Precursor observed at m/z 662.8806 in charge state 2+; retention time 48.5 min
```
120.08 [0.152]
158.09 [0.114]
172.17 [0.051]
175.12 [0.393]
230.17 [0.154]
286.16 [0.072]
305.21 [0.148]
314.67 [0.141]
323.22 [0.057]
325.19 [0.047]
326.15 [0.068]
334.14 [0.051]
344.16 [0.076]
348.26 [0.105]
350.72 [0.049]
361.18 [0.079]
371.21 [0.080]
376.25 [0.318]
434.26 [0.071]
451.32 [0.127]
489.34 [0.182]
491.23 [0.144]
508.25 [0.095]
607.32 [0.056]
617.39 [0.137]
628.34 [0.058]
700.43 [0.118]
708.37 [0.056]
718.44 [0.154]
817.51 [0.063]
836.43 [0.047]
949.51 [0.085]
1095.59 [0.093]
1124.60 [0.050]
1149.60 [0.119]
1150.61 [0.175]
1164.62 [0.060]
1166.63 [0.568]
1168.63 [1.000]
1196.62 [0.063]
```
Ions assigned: immonium F = 120.08, y(1)-NH3 = 158.09, y(1) = 175.12, whole tag = 305.21, internal FGE = 334.14, y(3)-NH3 = 344.16, a(1) = 348.26, y(3) = 361.18, b(1) = 376.25, b(2) = 489.34, y(4)-NH3 = 491.23, y(4) = 508.25, y(5) = 607.32, b(3) = 617.39, b(4)-H2O = 700.43, y(6) = 708.37, b(4) = 718.44, b(5) = 817.51, y(7) = 836.43, y(8) = 949.51
Best hit: [TMTpro]-AIQTVFGER [confident]
Chemical formula: C53[13C]7H98N14[15N]2O17 | Theoretical neutral mass: 1323.7471 Da | Precursor error: -0.4 ppm | Matched intensity: 45% | Bonds covered: 7 of 8 | Observed mass: 1323.747 Da | Order not fixed by the main ion series: G7-E8

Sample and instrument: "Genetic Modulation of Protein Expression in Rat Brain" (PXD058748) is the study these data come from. Taxonomy: Rattus norvegicus. Sample details: material: whole brain. Proteins were cut into peptides with trypsin. Fragmentation by HCD; spectra measured on Orbitrap Fusion.